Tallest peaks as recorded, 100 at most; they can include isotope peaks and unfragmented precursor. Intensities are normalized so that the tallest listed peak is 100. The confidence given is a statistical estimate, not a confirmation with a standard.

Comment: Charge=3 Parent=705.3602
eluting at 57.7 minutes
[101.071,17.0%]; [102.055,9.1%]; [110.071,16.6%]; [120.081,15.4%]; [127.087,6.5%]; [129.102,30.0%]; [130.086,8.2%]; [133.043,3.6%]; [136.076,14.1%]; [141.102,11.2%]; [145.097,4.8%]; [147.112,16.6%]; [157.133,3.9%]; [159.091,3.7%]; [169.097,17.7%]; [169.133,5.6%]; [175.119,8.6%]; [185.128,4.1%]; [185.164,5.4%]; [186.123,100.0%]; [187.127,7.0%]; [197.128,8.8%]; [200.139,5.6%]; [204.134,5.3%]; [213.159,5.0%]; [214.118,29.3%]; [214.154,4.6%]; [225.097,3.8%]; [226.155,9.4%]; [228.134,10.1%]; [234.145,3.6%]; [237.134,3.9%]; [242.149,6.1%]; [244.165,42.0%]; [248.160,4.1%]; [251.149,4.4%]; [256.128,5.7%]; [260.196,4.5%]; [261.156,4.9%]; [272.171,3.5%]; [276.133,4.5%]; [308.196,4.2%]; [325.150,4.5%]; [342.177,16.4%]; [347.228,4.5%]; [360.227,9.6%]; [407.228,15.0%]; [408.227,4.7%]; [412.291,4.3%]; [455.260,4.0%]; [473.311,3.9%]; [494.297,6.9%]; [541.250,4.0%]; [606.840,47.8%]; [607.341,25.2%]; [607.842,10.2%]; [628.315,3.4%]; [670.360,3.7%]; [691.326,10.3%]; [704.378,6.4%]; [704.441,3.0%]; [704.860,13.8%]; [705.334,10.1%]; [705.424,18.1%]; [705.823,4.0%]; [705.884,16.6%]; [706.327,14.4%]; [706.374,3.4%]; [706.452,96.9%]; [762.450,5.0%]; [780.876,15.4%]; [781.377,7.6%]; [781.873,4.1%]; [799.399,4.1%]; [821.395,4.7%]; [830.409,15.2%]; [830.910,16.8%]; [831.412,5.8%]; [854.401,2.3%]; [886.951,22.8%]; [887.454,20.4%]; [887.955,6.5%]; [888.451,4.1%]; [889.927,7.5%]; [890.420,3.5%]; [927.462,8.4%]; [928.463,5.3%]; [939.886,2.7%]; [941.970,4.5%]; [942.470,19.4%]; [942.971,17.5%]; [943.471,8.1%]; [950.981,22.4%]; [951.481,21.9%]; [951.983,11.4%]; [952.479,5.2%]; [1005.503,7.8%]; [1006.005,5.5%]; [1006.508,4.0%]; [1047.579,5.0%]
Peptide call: NVQLVC(cam)SEHGLDNKIYPK
Certainty: confident, 99%
Mods: carbamidomethylation on C6
Calculated mass: 2113.0626 Da
Mass error: -1.8 ppm
Intensity explained: 55%
Protein match: ATPase family AAA domain-containing protein 5 (ATAD5, Q96QE3)
Protein's organism: Homo sapiens
Precursor neutral mass: 2113.059 Da
Matched peaks: [(147.112, "y1"), (244.165, "y2"), (407.228, "y3"), (762.450, "y6"), (1047.579, "y9"), (780.876, "y13²⁺"), (830.409, "y14²⁺"), (886.951, "y15²⁺"), (950.981, "y16²⁺"), (214.118, "b2"), (342.177, "b3"), (455.260, "b4"), (129.102, "y1-H2O"), (130.086, "y1-NH3"), (226.155, "y2-H2O"), (941.970, "y16-H2O²⁺"), (942.470, "y16-NH3²⁺"), (325.150, "b3-NH3"), (186.123, "a2"), (185.164, "internal LV-CO"), (200.139, "internal VQ-CO"), (213.159, "internal LV"), (214.154, "internal QL-CO"), (228.134, "internal VQ"), (242.149, "internal QL"), (101.071, "imm. Q"), (102.055, "imm. E"), (110.071, "imm. H"), (133.043, "imm. C(cam)"), (136.076, "imm. Y"), (187.127, "a2 isotope"), (408.227, "y3 isotope"), (781.377, "y13²⁺ isotope"), (781.873, "y13²⁺ 2nd isotope"), (830.910, "y14²⁺ isotope"), (831.412, "y14²⁺ 2nd isotope"), (887.454, "y15²⁺ isotope"), (887.955, "y15²⁺ 2nd isotope"), (888.451, "y15²⁺ 3rd isotope"), (942.971, "y16-NH3²⁺ isotope"), (943.471, "y16-NH3²⁺ 2nd isotope"), (951.481, "y16²⁺ isotope"), (951.983, "y16²⁺ 2nd isotope"), (952.479, "y16²⁺ 3rd isotope")]

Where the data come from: The origin of the sample is Homo sapiens. The sample: method: strong cation exchange fractionation; extract: strong cation exchange peptide fraction; fraction: SCX fraction X. Cleaved with trypsin. The spectra were recorded with HCD fragmentation.